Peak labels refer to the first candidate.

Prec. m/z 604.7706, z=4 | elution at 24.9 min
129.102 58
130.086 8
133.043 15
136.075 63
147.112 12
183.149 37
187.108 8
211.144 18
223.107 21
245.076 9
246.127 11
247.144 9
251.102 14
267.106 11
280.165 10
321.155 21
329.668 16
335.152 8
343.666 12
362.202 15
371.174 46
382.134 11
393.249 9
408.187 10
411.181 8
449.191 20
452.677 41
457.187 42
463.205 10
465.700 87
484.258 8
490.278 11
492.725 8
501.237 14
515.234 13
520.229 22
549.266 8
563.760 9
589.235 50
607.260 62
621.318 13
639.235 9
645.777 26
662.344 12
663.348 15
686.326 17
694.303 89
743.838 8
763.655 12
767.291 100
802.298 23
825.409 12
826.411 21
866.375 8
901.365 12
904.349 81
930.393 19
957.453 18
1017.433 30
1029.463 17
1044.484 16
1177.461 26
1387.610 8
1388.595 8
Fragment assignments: 449.191: y4; 520.229: y5; 607.260: y6; 767.291: y7; 904.349: y8; 452.677: y8++; 1017.433: y9; 1177.461: y10; 589.235: y10++; 645.777: y11++; 1387.610: y12; 694.303: y12++; 463.205: y12+++; 743.838: y13++; 549.266: b4; 686.326: b5; 343.666: b5++; 408.187: b6++; 930.393: b7; 465.700: b7++; 1029.463: b8; 515.234: b8++; 563.760: b9++; 335.152: b5-NH3++; 457.187: b7-NH3++; 183.149: int PI-CO; 211.144: int PI; 245.076: int ED; 267.106: int EH; 371.174: int PIC(+57.02); 382.134: int HED; 411.181: int C(+57.02)IH; 484.258: int PIC(+57.02)I; 621.318: int PIC(+57.02)IH; 133.043: imm C(cam); 136.075: imm Y
Best candidate: KYQEHEDVPIC(+57.02)IHC(+57.02)SAGC(+57.02)GR
Certainty: firm, 99%
PTMs: carbamidomethylation on C11, carbamidomethylation on C14 and carbamidomethylation on C18; Elemental formula: C99H154N32O33S3; Theoretical neutral mass: 2415.0518 Da; Mass error: +0.6 ppm; Bond coverage: 13 of 19; Taxon: Homo sapiens; Precursor neutral mass: 2415.053 Da

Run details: Sample from Homo sapiens. Sample details: clinical group: histologically normal; time: fetal; material: testis; extract: basic reversed-phase peptide fractionation; method: basic reversed-phase fractionation, LTQ Orbitrap Elite; fraction: 25. Proteolysis was carried out with trypsin. Peptides were fragmented with HCD.